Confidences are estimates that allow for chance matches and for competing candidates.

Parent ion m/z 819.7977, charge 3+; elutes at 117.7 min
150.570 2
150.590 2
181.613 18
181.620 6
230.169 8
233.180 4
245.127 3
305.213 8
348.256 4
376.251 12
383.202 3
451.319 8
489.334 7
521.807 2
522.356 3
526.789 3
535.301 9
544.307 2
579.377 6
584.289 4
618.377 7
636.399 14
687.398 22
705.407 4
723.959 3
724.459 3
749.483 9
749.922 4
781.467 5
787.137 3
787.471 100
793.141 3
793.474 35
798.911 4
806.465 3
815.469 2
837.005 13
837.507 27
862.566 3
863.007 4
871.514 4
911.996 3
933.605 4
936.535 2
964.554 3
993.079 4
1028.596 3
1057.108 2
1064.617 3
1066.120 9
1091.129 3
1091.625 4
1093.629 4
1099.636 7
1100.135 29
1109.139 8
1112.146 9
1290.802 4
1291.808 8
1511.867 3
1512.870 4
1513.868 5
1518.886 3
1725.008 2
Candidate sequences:
1. [TMTpro]-ALES[Phospho]PERPFLAILGGAK[TMTpro]	firm
Formula: C97[13C]14H184N23[15N]4O32P
Calculated mass: 2456.3689 Da
Precursor error: +0.9 ppm
Bonds covered: 13 of 16
Source protein: Phosphoglycerate kinase 1 (PGK1, P00558)
Protein's organism: Homo sapiens
Observed mass: 2456.371 Da
Peak labels: b4-H3PO4 at 687.398, y4 at 636.399, y13^2 at 837.005, b1 at 376.251, y5 at 749.483, b7-H3PO4^2 at 535.301, y1 at 451.319, intact tag at 305.213, b3 at 618.377, b2 at 489.334, y3 at 579.377, y7 at 933.605, y10 at 1290.802, y14-H3PO4^2 at 871.514, b7^2 at 584.289, a1 at 348.256, y11^2 isotope at 724.459, y14-NH3^2 at 911.996, y2 at 522.356, y11^2 at 723.959, p-H3PO4^3 at 787.137, y6 at 862.566, PER internal at 383.202

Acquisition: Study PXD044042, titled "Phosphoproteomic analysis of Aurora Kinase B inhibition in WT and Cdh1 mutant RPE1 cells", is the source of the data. Species of origin: Homo sapiens. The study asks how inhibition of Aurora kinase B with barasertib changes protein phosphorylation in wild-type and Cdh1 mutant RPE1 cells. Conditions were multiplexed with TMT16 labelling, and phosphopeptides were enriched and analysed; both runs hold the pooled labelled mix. Sample conditions: strain: RPE1; material: cells; tmt mix: wild type and Cdh1 mutant, barasertib and untreated. The proteins underwent trypsin digestion. Peptides were fragmented with HCD and the spectra were recorded on Orbitrap Eclipse.